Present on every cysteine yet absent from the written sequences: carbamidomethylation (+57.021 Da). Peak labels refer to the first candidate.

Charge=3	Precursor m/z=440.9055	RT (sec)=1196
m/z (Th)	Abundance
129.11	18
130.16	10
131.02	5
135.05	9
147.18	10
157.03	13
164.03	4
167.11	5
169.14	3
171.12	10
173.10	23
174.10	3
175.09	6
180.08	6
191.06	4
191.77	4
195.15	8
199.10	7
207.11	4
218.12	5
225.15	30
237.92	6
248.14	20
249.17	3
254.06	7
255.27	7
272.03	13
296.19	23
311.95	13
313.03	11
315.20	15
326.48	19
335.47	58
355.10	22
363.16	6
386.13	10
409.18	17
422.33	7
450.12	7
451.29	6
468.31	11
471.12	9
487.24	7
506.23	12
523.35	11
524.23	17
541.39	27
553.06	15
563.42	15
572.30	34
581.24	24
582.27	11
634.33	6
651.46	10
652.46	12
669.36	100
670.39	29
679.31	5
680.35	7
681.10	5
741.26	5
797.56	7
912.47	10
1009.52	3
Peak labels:
- 147.18: y1 +K
- 218.12: y2 +A
- 315.20: y3 +P
- 572.30: y5 +TR
- 669.36: y6 +P
- 335.47: y6(2+)
- 797.56: y8 +GA
- 912.47: y9 +D
- 225.15: b2 +HS
- 296.19: b3 +A
- 409.18: b4 +I
- 524.23: b5 +D
- 581.24: b6 +G
- 129.11: y1-18
- 207.11: b2-18
- 506.23: b5-18
- 634.33: b7-18
- 582.27: b6 iso1
- 670.39: y6 iso1
Leading candidate: HSAIDGAPTRPAK
Confidence: near certain
Elemental formula: C56H93N19O18; Monoisotopic mass: 1319.6946 Da; Bond coverage: 10 of 12; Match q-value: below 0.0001; Protein's organism: Mycolicibacterium smegmatis

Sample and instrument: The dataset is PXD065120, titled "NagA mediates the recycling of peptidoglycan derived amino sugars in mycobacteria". The biological material was derived from Mycolicibacterium smegmatis. Conditions of this sample: material: whole cells; medium: Middlebrook 7H9; time: mid-exponential phase (OD600 0.8); genotype: nagA deletion mutant. Proteins were proteolysed with trypsin. MS/MS acquired on Orbitrap Fusion. Expect fragment mass errors of up to 0.5 m/z.